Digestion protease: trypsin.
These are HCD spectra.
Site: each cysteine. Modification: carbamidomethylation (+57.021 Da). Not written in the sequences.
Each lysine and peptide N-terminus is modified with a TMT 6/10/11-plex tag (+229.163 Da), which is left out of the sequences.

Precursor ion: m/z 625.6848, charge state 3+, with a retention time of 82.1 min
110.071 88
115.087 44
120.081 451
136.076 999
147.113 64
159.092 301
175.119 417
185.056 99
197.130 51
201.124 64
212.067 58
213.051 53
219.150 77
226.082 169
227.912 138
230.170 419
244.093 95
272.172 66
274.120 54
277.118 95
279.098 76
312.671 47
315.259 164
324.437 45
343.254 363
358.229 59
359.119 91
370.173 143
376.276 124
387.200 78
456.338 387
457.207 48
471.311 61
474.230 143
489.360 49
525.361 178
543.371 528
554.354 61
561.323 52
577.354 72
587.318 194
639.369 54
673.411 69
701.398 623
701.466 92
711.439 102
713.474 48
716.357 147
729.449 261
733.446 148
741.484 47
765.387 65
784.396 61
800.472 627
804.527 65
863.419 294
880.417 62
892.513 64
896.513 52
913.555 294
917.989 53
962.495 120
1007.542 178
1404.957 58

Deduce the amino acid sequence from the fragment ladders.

The precursor appears at m/z 625.6848 with charge 3+; its neutral mass is 1874.033 Da.

Series: y; read from: C-terminus; start: water plus a proton (19.018):
y1 175.119: +156.101 = R
y3 387.200: +212.081 = possibly D + P (order not shown)
y4 474.230: +87.030 = S
y5 587.318: +113.088 = L/I
y6 716.357: +129.039 = E
y7 863.419: +147.062 = F
y8 962.495: +99.076 = V
Going from the last y ion to the whole peptide (MH+): 912.54 = an unread stretch

For the b series, read from the N-terminus and start from a proton (1.007):
b1 358.229: +357.222 = Q with the terminal +229.16
b2 471.311: +113.082 = L/I
b4 701.398: +230.087 = possibly E + T (order not shown)
b5 800.472: +99.074 = V
b6 913.555: +113.083 = L/I

Partial sequence: QL[gap 230.087]VLVFELS[gap 212.081]R. I and L are not distinguished.

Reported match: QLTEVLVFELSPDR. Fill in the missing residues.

TE accounts for the 230.087 gap (calc. 230.090).
PD accounts for the 212.081 gap (calc. 212.080).
Peptide mass: 1874.035 Da (calculated).

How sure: firm, 99%
Peak identities: {"175.119": "y1", "387.200": "y3", "474.230": "y4", "587.318": "y5", "716.357": "y6", "863.419": "y7", "962.495": "y8", "358.229": "b1", "471.311": "b2", "701.398": "b4", "800.472": "b5", "913.555": "b6", "370.173": "y3-17", "457.207": "y4-17", "554.354": "b3-18", "673.411": "a4", "120.081": "immonium F", "230.170": "intact tag"}